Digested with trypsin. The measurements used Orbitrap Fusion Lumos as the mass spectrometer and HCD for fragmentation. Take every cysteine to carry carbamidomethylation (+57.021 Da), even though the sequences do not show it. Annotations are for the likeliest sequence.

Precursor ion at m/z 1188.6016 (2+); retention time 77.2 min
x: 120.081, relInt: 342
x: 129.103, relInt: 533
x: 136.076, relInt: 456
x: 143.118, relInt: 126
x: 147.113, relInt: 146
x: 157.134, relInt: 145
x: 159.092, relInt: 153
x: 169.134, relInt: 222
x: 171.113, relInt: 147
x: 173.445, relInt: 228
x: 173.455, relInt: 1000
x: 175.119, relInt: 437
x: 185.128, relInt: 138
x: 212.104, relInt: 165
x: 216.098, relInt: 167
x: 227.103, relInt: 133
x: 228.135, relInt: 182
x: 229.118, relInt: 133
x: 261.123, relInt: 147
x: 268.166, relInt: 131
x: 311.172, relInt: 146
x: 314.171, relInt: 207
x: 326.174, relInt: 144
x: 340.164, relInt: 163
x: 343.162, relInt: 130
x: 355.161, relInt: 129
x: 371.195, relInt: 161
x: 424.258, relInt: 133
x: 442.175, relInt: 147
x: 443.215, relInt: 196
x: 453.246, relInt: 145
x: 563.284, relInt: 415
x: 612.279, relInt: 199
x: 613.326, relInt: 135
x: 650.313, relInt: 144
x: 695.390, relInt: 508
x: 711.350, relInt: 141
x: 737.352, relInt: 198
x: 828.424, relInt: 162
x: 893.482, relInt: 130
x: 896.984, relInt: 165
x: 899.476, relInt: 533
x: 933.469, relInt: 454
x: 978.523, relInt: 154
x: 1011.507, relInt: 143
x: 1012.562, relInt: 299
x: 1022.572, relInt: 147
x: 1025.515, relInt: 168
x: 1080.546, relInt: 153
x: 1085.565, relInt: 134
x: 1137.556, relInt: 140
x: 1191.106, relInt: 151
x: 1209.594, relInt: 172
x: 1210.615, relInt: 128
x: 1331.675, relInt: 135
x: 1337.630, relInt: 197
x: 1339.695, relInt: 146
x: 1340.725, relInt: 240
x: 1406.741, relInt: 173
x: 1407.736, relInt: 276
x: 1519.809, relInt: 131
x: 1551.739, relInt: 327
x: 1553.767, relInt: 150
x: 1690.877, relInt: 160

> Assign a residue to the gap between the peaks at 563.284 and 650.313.
The gap is 87.029, which matches serine (S), residue mass 87.032.

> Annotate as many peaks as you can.
147.113 is y1; 563.284 is y5; 650.313 is y6; 737.352 is y7; 933.469 is y9; 1080.546 is y10; 1137.556 is y11; 1337.630 is y13; 185.128 is b2; 314.171 is b3; 443.215 is b4; 613.326 is b6; 129.103 is y1-H2O; 157.134 is a2; 371.195 is int GVDV; 120.081 is Imm-F

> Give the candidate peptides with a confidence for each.
ALEELGVDVIEAGFPVSSPGDFK [0.99]